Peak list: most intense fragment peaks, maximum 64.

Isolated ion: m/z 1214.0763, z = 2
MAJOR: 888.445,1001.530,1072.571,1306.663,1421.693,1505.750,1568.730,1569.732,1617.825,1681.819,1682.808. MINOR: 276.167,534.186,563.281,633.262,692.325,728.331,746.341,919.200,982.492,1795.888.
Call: VDGETMIIM[Oxidation]DSFALPVEGTETR (0.99)
PTMs: oxidation on M9 | Formula: C103H167N25O38S2 | Matched intensity: 87% | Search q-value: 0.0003 | From protein: COP9 signalosome complex subunit 5 (Cops5, O35864) | Protein's organism: Mus musculus | Order taken from the database: V1-M6, S11-F12, P15-V16, G18-E20, T21-R22
Explained peaks:
276.167 → y2
563.281 → y5
692.325 → y6
888.445 → y8
1001.530 → y9
1072.571 → y10
1306.663 → y12
1421.693 → y13
1568.730 → y14
1681.819 → y15
633.262 → b6
746.341 → b7
1617.825 → y15-CH4SO
728.331 → b7-H2O
1569.732 → y14 iso1
1682.808 → y15 iso1

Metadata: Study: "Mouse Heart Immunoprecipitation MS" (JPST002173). The sample comes from Mus musculus. The digesting enzyme was trypsin. The mass spectrometer used for acquisition was Q Exactive.